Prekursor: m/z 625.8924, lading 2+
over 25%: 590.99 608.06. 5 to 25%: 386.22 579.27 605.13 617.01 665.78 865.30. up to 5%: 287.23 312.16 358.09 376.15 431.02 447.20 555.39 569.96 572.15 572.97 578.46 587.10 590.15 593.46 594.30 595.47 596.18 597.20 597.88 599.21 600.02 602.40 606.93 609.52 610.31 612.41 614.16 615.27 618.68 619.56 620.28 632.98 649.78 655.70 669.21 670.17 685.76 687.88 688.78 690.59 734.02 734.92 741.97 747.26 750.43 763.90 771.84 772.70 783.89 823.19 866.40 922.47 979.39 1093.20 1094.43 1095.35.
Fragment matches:
- 865.30: y8
- 287.23: b1 +[TMT6plex]-G
- 386.22: b2 +V
- 922.47: b7
- 358.09: a2
- 617.01: p-H2O 2+
- 866.40: y8 iso1
Peptide: [TMT6plex]-GVPLLNVGPR - 90%
Error: -0.6 ppm | From protein: Eukaryotic translation initiation factor 4 gamma 3 (Eif4g3, Q80XI3) | Organism: Mus musculus | Stretches of unproven order: P3-V7, G8-R10

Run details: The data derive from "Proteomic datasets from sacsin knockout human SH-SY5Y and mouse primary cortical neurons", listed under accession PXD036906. The analysed material came from Mus musculus. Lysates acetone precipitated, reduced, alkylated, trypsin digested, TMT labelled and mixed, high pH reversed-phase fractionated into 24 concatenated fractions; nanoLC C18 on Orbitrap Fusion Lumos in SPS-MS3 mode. Proteolytic enzyme: trypsin. Fragmentation = CID. The fragment scans are low resolution (about ±0.5 m/z).